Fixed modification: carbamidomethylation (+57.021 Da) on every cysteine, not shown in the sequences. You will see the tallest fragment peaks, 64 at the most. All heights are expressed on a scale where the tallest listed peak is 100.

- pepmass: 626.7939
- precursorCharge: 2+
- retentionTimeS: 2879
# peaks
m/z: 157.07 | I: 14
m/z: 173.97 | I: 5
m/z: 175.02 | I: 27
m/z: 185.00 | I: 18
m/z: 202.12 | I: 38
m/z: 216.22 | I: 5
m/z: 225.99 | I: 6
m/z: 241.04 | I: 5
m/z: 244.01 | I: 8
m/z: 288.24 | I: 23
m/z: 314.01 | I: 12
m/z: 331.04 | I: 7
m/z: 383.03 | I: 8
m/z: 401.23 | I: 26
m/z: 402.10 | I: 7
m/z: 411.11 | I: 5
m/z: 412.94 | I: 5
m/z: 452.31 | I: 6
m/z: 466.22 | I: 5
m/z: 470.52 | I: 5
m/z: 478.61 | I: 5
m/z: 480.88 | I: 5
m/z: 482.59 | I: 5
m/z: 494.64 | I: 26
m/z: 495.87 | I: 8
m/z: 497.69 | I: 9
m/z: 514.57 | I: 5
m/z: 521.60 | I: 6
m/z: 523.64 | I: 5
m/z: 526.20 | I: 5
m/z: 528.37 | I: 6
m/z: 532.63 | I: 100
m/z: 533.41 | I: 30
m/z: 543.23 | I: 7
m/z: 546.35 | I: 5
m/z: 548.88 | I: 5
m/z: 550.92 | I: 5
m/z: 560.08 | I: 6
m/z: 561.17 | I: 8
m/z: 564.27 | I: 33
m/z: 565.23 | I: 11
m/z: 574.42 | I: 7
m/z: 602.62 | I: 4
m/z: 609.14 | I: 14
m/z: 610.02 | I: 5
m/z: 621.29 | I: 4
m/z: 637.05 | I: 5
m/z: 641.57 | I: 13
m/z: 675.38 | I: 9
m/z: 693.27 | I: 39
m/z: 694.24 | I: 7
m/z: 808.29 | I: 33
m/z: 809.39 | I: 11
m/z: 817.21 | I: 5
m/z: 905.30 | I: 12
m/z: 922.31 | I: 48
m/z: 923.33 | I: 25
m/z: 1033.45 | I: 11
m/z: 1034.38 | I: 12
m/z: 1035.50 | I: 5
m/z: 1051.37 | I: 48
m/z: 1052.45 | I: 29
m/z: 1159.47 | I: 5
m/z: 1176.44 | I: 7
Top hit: SNENDEYLIR
Conf.: high, 99%
Lower-ranked matches: none found
Mods: none
Formula: C52H81N15O21
Bonds covered: 8 of 9
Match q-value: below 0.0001
Protein: Copper amine oxidase domain protein (HMPREF0389_01545, D6GTV6)
Location: 242-251
Species: Filifactor alocis
Order not fixed by the main ion series: S1-N2
Fragment assignments:
- 157.07: y(1)-H2O
- 173.97: a(2)
- 175.02: y(1)
- 185.00: b(2)-NH3
- 202.12: b(2)
- 288.24: y(2)
- 314.01: b(3)-NH3
- 331.04: b(3)
- 401.23: y(3)
- 402.10: y(3) 13C
- 526.20: y(8)++
- 560.08: b(5)
- 564.27: y(4)
- 565.23: y(4) 13C
- 675.38: y(5)-H2O
- 693.27: y(5)
- 694.24: y(5) 13C
- 808.29: y(6)
- 809.39: y(6) 13C
- 905.30: y(7)-NH3
- 922.31: y(7)
- 923.33: y(7) 13C
- 1033.45: y(8)-H2O
- 1034.38: y(8)-NH3
- 1035.50: y(8)-NH3 13C
- 1051.37: y(8)
- 1052.45: y(8) 13C

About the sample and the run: The sample is from Filifactor alocis. The sample was digested using trypsin. Instrument used: Orbitrap Fusion. Fragmentation used: HCD. Expect fragment mass errors of up to 0.5 m/z.